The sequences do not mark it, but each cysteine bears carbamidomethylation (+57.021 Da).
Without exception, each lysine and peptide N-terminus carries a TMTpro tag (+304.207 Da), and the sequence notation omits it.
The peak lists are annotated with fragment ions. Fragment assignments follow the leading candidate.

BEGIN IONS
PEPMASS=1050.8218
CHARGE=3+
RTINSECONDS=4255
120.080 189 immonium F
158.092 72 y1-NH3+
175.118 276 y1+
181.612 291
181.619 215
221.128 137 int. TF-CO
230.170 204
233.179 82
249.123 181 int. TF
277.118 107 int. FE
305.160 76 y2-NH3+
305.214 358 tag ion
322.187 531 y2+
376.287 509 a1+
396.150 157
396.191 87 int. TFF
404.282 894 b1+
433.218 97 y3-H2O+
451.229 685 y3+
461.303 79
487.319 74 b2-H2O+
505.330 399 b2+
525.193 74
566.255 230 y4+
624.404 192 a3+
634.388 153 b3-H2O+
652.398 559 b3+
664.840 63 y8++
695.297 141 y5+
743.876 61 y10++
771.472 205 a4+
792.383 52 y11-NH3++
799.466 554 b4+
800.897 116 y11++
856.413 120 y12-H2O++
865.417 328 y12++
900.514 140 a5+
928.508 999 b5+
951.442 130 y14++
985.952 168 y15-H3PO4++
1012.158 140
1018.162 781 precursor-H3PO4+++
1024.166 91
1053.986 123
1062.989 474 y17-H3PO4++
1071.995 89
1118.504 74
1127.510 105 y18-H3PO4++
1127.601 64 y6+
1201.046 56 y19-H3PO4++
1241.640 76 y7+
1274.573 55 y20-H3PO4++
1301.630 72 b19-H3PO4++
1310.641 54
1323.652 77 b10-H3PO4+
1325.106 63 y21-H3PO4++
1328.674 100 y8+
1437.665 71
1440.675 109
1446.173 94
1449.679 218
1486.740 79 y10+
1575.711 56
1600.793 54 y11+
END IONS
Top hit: VTFFEPGS(+79.97)GDENGTSNKEDEFR
Estimated confidence: 99%
Theoretical neutral mass: 3149.4476 Da
Error: -1.3 ppm
Share of listed intensity explained: 83%
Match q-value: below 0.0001
From protein: Double-stranded RNA-binding protein Staufen homolog 1 (STAU1, O95793)
Protein positions: 383-404
Species: Homo sapiens
Observed mass: 3149.444 Da
Order taken from the database: P6-S8, G9-D10, G13-T14

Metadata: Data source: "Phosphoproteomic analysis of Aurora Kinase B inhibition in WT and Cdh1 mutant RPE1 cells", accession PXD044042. Sample from Homo sapiens. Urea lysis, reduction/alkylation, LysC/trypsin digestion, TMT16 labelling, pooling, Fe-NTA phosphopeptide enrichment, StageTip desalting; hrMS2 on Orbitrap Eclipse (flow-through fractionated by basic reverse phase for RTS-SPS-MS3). The sample: strain: RPE1; material: cells; tmt mix: wild type and Cdh1 mutant, barasertib and untreated. Proteolytic enzyme: trypsin. Recorded with HCD fragmentation (instrument: Orbitrap Eclipse).